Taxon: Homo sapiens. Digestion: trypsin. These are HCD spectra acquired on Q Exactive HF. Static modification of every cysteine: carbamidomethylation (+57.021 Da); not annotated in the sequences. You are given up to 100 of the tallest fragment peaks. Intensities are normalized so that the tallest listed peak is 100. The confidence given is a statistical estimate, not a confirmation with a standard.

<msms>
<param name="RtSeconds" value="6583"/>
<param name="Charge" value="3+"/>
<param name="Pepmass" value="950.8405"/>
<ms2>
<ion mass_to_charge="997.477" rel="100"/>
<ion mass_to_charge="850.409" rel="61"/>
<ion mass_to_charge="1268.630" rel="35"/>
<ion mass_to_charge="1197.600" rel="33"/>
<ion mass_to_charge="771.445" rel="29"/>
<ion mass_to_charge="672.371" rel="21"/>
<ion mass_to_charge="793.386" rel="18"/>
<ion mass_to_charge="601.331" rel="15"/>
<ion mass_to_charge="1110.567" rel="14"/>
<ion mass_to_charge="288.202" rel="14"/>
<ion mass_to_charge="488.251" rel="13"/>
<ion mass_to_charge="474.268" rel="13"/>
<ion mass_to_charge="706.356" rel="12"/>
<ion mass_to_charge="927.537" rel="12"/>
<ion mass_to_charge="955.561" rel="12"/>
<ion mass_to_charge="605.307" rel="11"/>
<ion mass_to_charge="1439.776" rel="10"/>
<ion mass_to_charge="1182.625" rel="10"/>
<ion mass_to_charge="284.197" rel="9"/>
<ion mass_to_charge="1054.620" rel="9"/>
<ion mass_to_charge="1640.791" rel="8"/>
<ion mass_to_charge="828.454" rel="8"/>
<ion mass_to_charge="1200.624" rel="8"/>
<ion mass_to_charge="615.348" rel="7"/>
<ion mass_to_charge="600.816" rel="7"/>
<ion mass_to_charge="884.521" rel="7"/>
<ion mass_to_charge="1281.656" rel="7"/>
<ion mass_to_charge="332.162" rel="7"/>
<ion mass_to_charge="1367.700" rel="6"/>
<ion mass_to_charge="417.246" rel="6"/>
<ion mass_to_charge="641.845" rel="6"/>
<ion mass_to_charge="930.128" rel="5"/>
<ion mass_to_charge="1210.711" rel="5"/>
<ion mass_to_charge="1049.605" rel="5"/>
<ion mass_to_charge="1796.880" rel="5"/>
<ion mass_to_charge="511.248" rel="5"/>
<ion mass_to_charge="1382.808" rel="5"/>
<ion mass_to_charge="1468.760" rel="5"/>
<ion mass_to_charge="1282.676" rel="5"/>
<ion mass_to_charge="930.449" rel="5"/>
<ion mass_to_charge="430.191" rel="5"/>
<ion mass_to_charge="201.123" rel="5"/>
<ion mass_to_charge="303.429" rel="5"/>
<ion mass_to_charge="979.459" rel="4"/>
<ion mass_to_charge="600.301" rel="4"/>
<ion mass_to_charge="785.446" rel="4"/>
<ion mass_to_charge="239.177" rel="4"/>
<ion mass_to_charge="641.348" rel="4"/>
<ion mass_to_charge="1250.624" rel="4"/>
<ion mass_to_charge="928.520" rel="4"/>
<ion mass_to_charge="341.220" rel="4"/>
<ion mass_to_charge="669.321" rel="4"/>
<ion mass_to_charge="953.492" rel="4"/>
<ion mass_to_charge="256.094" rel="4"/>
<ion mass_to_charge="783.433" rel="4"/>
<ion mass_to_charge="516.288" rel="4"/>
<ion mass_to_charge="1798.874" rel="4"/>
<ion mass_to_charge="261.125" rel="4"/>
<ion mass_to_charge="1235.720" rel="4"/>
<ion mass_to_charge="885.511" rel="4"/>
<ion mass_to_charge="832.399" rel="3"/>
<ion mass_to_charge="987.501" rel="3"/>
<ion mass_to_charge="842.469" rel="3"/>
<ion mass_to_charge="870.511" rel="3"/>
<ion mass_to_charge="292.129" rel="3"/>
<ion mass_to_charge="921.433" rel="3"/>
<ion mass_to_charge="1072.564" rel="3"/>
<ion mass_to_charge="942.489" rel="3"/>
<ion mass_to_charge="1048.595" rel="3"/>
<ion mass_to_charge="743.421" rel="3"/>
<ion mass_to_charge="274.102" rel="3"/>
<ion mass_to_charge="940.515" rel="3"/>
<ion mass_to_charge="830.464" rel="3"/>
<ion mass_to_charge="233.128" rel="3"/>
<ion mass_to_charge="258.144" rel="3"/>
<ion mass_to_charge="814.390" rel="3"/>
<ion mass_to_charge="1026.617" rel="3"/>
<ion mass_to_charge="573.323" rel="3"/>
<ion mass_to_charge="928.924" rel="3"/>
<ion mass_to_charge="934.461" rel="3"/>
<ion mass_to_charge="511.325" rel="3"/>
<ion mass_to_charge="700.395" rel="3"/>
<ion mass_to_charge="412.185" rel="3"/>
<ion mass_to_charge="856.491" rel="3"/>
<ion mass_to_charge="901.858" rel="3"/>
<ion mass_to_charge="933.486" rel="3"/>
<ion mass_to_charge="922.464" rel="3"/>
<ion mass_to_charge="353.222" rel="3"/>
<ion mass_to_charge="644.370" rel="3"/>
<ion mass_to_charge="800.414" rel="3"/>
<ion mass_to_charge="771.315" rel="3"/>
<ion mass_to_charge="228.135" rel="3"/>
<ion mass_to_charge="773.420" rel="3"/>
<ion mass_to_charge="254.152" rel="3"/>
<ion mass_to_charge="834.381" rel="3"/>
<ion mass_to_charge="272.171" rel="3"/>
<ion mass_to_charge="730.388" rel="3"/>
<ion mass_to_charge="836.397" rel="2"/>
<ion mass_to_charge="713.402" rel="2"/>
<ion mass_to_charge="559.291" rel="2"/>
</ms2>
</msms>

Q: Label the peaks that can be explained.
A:
- int(TV), 201.123
- int(AGV), 228.135
- int(PY-CO), 233.128
- int(GDT-H2O), 256.094
- int(VAS), 258.144
- int(PY), 261.125
- int(GDT), 274.102
- b3, 284.197
- y2, 288.202
- int(YAG), 292.129
- int(PYA), 332.162
- int(AGVL), 341.220
- y3, 417.246
- y4, 474.268
- int(PYAGV), 488.251
- int(PYAGVL), 601.331
- y5, 605.307
- b6, 615.348
- b7, 672.371
- y6, 706.356
- b8, 771.445
- y7, 793.386
- y8-H2O, 832.399
- y8, 850.409
- b9, 884.521
- b10, 955.561
- y9-H2O, 979.459
- y9, 997.477
- b11, 1054.620
- y10, 1110.567
- y11, 1197.600
- b13, 1210.711
- y12-H2O, 1250.624
- y12, 1268.630
- y13, 1367.700
- y14, 1468.760
- y16, 1640.791
- y18, 1796.880

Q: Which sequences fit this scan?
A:
- ALVPYAGVLAVGVGDTVASIFGSTMGEIR	0.99

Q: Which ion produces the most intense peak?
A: The ion y9 gives the peak at m/z 997.477; it corresponds to the last 9 residues (FGSTMGEIR), charge 1+.

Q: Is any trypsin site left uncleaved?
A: No.